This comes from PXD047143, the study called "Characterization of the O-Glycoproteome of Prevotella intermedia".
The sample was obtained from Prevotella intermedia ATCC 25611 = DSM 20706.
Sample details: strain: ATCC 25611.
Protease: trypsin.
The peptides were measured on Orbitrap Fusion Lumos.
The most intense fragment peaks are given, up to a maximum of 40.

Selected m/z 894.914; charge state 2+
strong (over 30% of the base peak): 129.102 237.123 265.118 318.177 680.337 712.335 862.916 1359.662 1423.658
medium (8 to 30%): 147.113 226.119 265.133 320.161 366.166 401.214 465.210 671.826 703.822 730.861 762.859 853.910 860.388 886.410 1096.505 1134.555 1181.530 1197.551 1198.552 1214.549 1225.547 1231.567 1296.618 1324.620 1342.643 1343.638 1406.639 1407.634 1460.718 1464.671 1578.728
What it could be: {"TYTPQSFRDEVM[Oxidation]GNK": "99%"}
Modified residues: oxidation on M12
Intensity explained: 90%
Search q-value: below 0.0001
Neutral mass: 1787.813 Da
Order taken from the database: T1-Y2, P4-Q5, S6-D9, G13-N14
Marked peaks:
m/z 265.118: b2
m/z 237.123: a2
m/z 862.916: prec-CH4SO++
m/z 1359.662: y12-CH4SO
m/z 712.335: y12++
m/z 680.337: y12-CH4SO++
m/z 1423.658: y12
m/z 129.102: y1-H2O
m/z 318.177: y3
m/z 730.861: y13-CH4SO++
m/z 1225.547: b10
m/z 762.859: y13++
m/z 1324.620: b11
m/z 366.166: b3
m/z 226.119: PQ internal
m/z 147.113: y1
m/z 401.214: y4-CH4SO
m/z 1296.618: a11
m/z 886.410: prec-NH3++
m/z 1460.718: y13-CH4SO
m/z 1134.555: y10-CH4SO
m/z 1407.634: y12-NH3 isotope
m/z 1578.728: b14-CH4SO
m/z 465.210: y4
m/z 1198.552: y10
m/z 1096.505: b9
m/z 1464.671: b13-CH4SO
m/z 1181.530: y10-NH3
m/z 1406.639: y12-NH3
m/z 1197.551: a10
m/z 703.822: y12-NH3++